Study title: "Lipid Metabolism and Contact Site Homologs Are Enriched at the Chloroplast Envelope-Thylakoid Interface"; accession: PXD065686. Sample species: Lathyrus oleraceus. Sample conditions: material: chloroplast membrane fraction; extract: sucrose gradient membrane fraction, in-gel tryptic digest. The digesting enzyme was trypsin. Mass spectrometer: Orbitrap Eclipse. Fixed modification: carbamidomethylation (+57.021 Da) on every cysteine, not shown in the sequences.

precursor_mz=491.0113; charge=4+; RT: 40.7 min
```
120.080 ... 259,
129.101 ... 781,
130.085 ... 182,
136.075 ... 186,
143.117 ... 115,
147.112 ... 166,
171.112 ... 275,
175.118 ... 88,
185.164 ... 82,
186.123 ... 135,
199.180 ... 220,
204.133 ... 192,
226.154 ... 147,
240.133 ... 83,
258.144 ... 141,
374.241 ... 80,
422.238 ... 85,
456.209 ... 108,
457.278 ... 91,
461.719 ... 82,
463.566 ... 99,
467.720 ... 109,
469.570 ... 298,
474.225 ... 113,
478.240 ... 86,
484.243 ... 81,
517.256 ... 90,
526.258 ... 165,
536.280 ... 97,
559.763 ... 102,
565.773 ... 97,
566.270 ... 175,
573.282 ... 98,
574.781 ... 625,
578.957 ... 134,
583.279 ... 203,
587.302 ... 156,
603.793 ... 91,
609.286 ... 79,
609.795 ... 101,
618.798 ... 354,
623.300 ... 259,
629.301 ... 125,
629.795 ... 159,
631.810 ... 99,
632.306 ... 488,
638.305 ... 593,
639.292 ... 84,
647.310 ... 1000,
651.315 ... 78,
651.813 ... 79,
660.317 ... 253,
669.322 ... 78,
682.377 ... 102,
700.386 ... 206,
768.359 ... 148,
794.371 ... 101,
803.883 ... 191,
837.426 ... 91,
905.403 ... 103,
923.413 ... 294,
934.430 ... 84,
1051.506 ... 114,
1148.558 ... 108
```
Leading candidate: LIKEESLPKEEENFQK
ID confidence: firm
Other candidates: none
Calculated monoisotopic mass: 1960.0153 Da | Bonds covered: 10 of 15 | Protein: prolycopene isomerase (KIW84_062501, A0A9D4W8L5) | Organism: Pisum sativum | Precursor neutral mass: 1960.016 Da
Identified fragments: immonium F 120.08, y1-H2O+ 129.10, y1-NH3+ 130.09, y1+ 147.11, a2+ 199.18, y2-NH3+ 258.14, y3+ 422.24, int. PKEE 484.24, y8-H2O++ 517.26, y8++ 526.26, y4+ 536.28, y9-H2O++ 565.77, y9-NH3++ 566.27, y9++ 574.78, y14+++ 578.96, y5-H2O+ 647.31, b6-H2O+ 682.38, b6+ 700.39, y6+ 794.37, y13++ 803.88, y7-H2O+ 905.40, y7+ 923.41, y8+ 1051.51, y9+ 1148.56